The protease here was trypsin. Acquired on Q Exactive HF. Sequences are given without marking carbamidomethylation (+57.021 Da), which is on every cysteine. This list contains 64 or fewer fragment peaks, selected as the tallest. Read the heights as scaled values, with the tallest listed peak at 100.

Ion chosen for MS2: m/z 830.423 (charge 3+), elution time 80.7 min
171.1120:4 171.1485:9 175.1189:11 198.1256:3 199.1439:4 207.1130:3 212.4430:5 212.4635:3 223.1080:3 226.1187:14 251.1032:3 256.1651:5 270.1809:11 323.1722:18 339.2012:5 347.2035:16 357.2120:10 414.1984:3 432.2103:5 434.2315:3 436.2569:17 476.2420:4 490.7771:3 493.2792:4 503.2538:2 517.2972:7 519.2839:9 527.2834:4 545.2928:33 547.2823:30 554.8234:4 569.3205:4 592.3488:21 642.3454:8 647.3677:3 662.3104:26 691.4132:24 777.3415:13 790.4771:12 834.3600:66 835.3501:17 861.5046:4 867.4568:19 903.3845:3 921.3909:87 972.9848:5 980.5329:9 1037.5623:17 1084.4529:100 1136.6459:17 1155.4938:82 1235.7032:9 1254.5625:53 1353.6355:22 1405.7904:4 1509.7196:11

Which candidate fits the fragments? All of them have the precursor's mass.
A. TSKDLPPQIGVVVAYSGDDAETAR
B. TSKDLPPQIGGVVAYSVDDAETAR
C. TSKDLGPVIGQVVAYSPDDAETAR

TSKDLPPQIGVVVAYSGDDAETAR, listed as A.

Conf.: 0.99
Fragment annotation:
* 171.1120 = internal IG
* 171.1485 = internal VV-CO
* 175.1189 = y1
* 198.1256 = internal PQ-CO
* 199.1439 = internal VV
* 223.1080 = internal YS-CO
* 226.1187 = internal PQ
* 251.1032 = internal YS
* 256.1651 = internal GVV
* 270.1809 = internal IGV
* 323.1722 = internal PPQ
* 339.2012 = internal PQI
* 347.2035 = y3
* 357.2120 = internal KDL
* 414.1984 = b4-H2O
* 432.2103 = b4
* 434.2315 = b8++
* 436.2569 = internal LPPQ
* 476.2420 = y4
* 490.7771 = b9++
* 493.2792 = internal PPQIG
* 517.2972 = a5
* 519.2839 = b10++
* 527.2834 = b5-H2O
* 545.2928 = b5
* 547.2823 = y5
* 592.3488 = internal PPQIGV
* 642.3454 = b6
* 662.3104 = y6
* 777.3415 = y7
* 834.3600 = y8
* 867.4568 = b8
* 903.3845 = y9-H2O
* 921.3909 = y9
* 972.9848 = y19++
* 980.5329 = b9
* 1037.5623 = b10
* 1084.4529 = y10
* 1155.4938 = y11
* 1235.7032 = b12
* 1254.5625 = y12
* 1353.6355 = y13
* 1405.7904 = b14
* 1509.7196 = y15